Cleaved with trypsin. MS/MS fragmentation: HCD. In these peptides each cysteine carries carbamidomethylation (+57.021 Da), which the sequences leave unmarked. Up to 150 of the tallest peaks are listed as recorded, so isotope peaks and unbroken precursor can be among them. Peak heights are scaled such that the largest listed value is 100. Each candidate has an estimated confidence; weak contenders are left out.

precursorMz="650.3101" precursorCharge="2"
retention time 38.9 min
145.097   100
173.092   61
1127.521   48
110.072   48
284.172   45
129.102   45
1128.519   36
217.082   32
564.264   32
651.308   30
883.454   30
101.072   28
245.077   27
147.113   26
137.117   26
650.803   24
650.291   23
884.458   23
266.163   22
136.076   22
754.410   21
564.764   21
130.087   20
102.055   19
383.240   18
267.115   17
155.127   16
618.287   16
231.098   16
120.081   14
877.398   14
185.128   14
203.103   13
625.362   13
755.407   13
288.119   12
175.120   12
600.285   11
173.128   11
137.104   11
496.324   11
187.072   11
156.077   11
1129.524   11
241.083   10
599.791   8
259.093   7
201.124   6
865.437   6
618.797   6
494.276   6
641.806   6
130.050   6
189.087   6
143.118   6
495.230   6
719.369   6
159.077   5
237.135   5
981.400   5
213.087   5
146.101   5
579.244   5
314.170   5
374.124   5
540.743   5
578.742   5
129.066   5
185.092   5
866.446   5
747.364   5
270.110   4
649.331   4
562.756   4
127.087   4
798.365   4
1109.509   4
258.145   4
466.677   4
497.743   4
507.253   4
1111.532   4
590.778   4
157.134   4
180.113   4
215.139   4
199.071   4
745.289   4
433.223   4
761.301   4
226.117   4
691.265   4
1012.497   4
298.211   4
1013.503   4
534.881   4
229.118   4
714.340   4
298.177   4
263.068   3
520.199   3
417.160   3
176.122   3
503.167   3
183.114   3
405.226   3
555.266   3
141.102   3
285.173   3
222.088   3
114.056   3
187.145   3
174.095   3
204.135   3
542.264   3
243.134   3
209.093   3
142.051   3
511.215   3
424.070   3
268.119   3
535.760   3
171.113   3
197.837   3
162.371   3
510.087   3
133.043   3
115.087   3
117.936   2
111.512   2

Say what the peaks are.
147.113 [y1], 284.172 [y2], 383.240 [y3], 496.324 [y4], 625.362 [y5], 754.410 [y6], 883.454 [y7], 1012.497 [y8], 1127.521 [y9], 564.264 [y9++], 173.092 [b2], 288.119 [b3], 417.160 [b4], 129.102 [y1-H2O], 130.087 [y1-NH3], 266.163 [y2-H2O], 865.437 [y7-H2O], 433.223 [y7-H2O++], 497.743 [y8-H2O++], 1109.509 [y9-H2O], 555.266 [y9-H2O++], 590.778 [y10-H2O++], 270.110 [b3-H2O], 145.097 [a2], 159.077 [internal AN(+0.98)-CO], 187.072 [internal AN(+0.98)], 215.139 [internal EI-CO], 217.082 [internal N(+0.98)E-CO], 231.098 [internal EE-CO], 237.135 [internal VH], 241.083 [internal EE-H2O], 243.134 [internal EI], 245.077 [internal N(+0.98)E], 259.093 [internal EE], 102.055 [E immonium], 110.072 [H immonium], 146.101 [a2 isotope], 174.095 [b2 isotope], 285.173 [y2 isotope], 564.764 [y9++ isotope], 866.446 [y7-H2O isotope], 884.458 [y7 isotope], 1013.503 [y8 isotope], 1128.519 [y9 isotope], 1129.524 [y9 2nd isotope]

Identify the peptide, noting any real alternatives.
1. TAN(+0.98)EEEEIVHK, confident

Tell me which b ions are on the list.
b2, b3 and b4.

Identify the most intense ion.
m/z 145.097 is labelled a2, which refers to the first 2 residues (TA), charge 1+, minus CO.